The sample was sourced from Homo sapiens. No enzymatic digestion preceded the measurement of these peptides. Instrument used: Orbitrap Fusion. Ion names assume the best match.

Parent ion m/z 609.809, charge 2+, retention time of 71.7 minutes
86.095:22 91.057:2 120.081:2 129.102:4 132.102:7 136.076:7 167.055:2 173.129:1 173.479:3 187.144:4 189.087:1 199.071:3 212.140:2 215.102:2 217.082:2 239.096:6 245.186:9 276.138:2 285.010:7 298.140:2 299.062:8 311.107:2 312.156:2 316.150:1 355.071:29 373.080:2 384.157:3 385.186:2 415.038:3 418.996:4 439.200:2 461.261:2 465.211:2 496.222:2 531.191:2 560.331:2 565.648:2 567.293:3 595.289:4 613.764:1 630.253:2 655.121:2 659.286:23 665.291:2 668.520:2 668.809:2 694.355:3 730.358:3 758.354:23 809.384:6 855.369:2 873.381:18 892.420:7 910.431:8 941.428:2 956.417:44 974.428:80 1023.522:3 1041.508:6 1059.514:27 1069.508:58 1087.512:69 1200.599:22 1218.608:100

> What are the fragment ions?
132.10 [y1 +L], 245.19 [y2 +L], 461.26 [y4 +DT], 560.33 [y5 +V], 276.14 [b2 +KM[+15.9949]], 439.20 [b3 +Y], 496.22 [b4 +G], 659.29 [b5 +Y], 758.35 [b6 +V], 873.38 [b7 +D], 974.43 [b8 +T], 1087.51 [b9 +L], 212.14 [b2-CH4SO], 595.29 [b5-CH4SO], 694.36 [b6-CH4SO], 809.38 [b7-CH4SO], 855.37 [b7-H2O], 910.43 [b8-CH4SO], 956.42 [b8-H2O], 1069.51 [b9-H2O], 730.36 [a6], 1059.51 [a9], 1218.61 [p], 189.09 [int. DT-CO], 199.07 [int. DT-H2O], 215.10 [int. VD], 217.08 [int. DT], 298.14 [int. VDT-H2O], 311.11 [int. M[+15.9949]Y], 316.15 [int. VDT], 384.16 [int. YGY], 531.19 [int. M[+15.9949]YGY], 86.10 [imm. L/I], 136.08 [imm. Y]

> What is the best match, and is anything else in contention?
1. KM[+15.9949]YGYVDTLL: 99%

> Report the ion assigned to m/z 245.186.
m/z 245.186, ion y2, the last 2 residues (LL), charge 1+.

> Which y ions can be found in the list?
y1, y2, y4 and y5.

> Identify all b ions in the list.
b2, b3, b4, b5, b6, b7, b8 and b9.